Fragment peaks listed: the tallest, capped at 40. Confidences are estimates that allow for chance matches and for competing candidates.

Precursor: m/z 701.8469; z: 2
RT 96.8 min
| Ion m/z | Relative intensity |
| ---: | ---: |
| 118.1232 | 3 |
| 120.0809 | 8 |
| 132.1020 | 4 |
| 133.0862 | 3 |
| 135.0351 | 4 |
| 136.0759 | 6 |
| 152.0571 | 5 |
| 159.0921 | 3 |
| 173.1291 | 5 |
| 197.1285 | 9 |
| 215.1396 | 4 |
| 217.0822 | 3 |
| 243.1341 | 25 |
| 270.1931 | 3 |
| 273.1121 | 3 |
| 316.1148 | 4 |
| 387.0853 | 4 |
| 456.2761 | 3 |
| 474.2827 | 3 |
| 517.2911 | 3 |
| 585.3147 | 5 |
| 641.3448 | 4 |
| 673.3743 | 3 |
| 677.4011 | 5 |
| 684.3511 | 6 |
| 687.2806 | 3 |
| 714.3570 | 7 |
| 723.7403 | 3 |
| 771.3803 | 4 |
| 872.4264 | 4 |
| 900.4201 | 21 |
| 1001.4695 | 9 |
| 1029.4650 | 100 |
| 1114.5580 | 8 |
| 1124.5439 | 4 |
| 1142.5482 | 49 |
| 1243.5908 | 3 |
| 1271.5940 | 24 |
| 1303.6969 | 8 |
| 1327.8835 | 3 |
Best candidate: RLWEEGEELEL (confidence 99%)
Modifications: none | Calculated monoisotopic mass: 1401.6776 Da | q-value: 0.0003 | Observed mass: 1401.679 Da | Order not shown by the fragments: R1-L2
Peak annotations: 132.10 (y(1)) | 159.09 (immonium W) | 243.13 (y(2)-H2O) | 270.19 (b(2)) | 316.11 (int(EEG)) | 456.28 (b(3)) | 585.31 (b(4)) | 714.36 (b(5)) | 771.38 (b(6)) | 872.43 (a(7)) | 900.42 (b(7)) | 1001.47 (a(8)) | 1029.47 (b(8)) | 1114.56 (a(9)) | 1124.54 (b(9)-H2O) | 1142.55 (b(9)) | 1243.59 (a(10)) | 1271.59 (b(10))

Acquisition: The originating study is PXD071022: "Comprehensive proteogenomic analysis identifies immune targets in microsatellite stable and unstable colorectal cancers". The sample comes from Homo sapiens. Sample details: material: primary tumor tissue (rectum); clinical group: rectum adenocarcinoma; extract: HLA class I peptides (W6/32 immunoprecipitation). These are peptides measured without any protease digest. Instrument of acquisition: Orbitrap Ascend.